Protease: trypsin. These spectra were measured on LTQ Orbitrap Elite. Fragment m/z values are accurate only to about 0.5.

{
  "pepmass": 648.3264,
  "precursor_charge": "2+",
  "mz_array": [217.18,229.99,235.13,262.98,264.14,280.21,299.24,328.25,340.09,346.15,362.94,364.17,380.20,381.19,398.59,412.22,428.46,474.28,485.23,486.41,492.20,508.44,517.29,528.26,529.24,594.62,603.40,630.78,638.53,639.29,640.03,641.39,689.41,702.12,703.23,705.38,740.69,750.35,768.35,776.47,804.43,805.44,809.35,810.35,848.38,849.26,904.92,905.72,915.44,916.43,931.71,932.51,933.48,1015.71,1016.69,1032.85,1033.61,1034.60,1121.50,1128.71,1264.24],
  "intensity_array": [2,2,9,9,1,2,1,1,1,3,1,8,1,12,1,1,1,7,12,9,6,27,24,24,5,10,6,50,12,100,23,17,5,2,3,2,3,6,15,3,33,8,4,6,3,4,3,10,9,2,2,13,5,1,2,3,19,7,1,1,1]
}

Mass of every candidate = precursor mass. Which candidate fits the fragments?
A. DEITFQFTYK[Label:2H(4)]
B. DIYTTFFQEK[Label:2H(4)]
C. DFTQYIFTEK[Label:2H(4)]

Result: C, DFTQYIFTEK[Label:2H(4)]. Matched b and y ions stand at 1 for A, 5 for B and 14 for C.

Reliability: almost certain
Assignments: 639.29 (precursor-H2O++); 804.43 (y6+); 508.44 (y8-H2O++); 517.29 (y8++); 528.26 (y4+); 1033.61 (y8+); 641.39 (y5+); 768.35 (b6+); 932.51 (y7+); 381.19 (y3+); 915.44 (b7+); 262.98 (b2+); 235.13 (a2+); 364.17 (b3+); 805.44 (y6+ M+1); 474.28 (b4-H2O+); 1034.60 (y8+ M+1); 492.20 (b4+); 750.35 (b6-H2O+); 529.24 (y4+ M+1); 933.48 (y7+ M+1); 346.15 (b3-H2O+); 280.21 (y2+); 916.43 (b7+ M+1)